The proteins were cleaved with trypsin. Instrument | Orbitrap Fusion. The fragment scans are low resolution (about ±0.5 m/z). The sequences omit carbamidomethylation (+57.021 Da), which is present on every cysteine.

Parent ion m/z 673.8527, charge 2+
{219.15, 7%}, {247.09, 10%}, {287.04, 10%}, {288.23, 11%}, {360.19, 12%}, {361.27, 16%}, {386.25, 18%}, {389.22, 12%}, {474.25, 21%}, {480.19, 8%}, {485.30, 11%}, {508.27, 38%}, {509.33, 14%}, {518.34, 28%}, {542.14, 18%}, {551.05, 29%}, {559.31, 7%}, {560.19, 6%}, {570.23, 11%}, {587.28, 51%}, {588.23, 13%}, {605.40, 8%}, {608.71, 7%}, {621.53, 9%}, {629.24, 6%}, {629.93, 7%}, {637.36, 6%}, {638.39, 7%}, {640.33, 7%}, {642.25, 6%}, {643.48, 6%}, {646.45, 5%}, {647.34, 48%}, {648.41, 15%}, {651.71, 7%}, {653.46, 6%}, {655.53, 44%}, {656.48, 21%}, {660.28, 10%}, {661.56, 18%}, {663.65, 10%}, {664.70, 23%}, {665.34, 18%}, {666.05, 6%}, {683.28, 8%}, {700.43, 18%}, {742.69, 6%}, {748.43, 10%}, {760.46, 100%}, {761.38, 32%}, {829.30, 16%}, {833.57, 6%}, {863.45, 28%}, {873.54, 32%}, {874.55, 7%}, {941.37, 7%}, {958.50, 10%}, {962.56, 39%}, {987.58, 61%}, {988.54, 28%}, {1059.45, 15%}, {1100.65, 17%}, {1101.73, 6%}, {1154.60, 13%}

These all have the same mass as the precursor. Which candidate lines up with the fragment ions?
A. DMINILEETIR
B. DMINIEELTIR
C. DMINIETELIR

A = DMINILEETIR.

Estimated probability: 99%
Ions assigned: a2 (219.15), b2 (247.09), y2 (288.23), b3 (360.19), y3 (389.22), b4 (474.25), y8-H2O^2 (485.30), y4 (518.34), y9^2 (551.05), a5 (559.31), b5-NH3 (570.23), b5 (587.28), b5 iso1 (588.23), y5 (647.34), y5 iso1 (648.41), p-H2O^2 (664.70), b6-NH3 (683.28), b6 (700.43), y6 (760.46), y6 iso1 (761.38), b7 (829.30), y7 (873.54), y7 iso1 (874.55), b8-NH3 (941.37), b8 (958.50), y8 (987.58), y8 iso1 (988.54), b9 (1059.45), y9 (1100.65), y9 iso1 (1101.73), b10-H2O (1154.60)